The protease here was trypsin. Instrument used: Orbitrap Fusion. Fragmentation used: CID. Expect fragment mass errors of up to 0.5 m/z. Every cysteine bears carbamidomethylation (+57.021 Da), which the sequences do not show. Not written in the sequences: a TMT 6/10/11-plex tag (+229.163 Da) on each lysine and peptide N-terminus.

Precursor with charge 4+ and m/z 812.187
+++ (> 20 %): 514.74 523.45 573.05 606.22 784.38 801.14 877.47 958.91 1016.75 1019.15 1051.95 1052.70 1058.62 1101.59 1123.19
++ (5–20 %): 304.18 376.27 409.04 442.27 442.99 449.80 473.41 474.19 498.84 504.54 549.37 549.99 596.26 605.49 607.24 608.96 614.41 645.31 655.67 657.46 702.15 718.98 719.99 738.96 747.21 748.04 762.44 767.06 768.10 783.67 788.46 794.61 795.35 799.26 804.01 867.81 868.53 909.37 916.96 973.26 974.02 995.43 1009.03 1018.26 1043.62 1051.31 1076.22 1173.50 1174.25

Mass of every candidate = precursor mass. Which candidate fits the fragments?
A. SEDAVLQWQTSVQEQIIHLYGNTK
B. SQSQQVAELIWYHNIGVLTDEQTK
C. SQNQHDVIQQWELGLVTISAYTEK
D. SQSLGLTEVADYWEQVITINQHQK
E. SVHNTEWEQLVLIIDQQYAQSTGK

Answer: D

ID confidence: almost certain
Labelled peaks: {"y1": 376.27, "y12^2": 877.47, "y13^2": 958.91, "y15^2": 1051.95, "b4": 645.31}